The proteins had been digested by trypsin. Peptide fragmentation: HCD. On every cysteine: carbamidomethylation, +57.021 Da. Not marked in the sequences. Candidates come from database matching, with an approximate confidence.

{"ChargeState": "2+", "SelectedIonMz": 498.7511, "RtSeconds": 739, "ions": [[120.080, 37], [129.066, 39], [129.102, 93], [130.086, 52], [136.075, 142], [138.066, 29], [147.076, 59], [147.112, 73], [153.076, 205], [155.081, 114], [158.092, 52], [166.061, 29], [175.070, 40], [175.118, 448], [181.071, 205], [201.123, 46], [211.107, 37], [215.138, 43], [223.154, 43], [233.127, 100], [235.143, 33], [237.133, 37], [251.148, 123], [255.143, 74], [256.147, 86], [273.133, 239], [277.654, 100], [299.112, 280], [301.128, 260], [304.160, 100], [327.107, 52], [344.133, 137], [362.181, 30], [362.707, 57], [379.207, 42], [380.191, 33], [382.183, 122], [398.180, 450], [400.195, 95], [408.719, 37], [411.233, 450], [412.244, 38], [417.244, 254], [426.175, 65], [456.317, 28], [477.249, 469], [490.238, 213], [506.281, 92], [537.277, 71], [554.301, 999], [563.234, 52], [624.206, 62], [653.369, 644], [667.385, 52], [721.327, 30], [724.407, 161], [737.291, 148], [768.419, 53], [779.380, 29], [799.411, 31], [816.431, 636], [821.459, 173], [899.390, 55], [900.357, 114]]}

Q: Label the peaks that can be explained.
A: {"175.12": "y1", "304.16": "y2", "417.24": "y3", "554.30": "y4", "277.65": "y4++", "653.37": "y5", "816.43": "y6", "408.72": "y6++", "181.07": "b1", "344.13": "b2", "158.09": "y1-NH3", "537.28": "y4-NH3", "799.41": "y6-NH3", "153.08": "a1", "490.24": "precursor-NH3++", "223.15": "int HL-CO", "237.13": "int VH", "251.15": "int HL", "362.18": "int HLE-H2O", "380.19": "int HLE", "400.20": "int YVH", "136.08": "Imm-Y"}

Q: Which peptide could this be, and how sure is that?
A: (+43.01)-HYVHLER, very high

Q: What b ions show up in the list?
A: b1 and b2.